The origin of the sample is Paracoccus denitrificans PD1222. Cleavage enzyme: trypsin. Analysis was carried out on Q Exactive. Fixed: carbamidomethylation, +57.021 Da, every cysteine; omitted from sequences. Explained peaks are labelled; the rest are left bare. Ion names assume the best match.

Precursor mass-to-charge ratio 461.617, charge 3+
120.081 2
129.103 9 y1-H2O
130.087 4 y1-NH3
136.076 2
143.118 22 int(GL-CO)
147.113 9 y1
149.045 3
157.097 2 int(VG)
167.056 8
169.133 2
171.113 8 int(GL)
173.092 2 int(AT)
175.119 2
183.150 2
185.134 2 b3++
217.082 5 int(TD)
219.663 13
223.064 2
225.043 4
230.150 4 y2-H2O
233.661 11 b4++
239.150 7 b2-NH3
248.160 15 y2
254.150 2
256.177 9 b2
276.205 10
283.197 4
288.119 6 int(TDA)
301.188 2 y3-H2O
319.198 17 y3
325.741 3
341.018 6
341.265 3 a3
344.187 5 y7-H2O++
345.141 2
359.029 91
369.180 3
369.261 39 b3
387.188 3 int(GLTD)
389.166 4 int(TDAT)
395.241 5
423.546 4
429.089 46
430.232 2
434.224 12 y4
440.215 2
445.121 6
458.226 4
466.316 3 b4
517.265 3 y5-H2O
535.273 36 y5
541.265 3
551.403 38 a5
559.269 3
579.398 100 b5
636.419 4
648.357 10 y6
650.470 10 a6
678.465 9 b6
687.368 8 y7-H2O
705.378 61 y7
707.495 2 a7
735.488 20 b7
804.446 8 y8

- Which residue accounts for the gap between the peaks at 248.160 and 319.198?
  Difference 71.038, in line with alanine (A) (residue mass 71.037).

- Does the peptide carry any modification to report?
  No, nothing to report.

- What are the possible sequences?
  VRLPLVGLTDATK [0.99]

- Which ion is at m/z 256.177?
  You are looking at b2 at m/z 256.177, which corresponds to the first 2 residues (VR), charge 1+.

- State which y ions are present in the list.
  y1, y2, y3, y4, y5, y6, y7 and y8.

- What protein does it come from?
  4-hydroxy-tetrahydrodipicolinate synthase (dapA, A1AZX2), residues 266 to 278.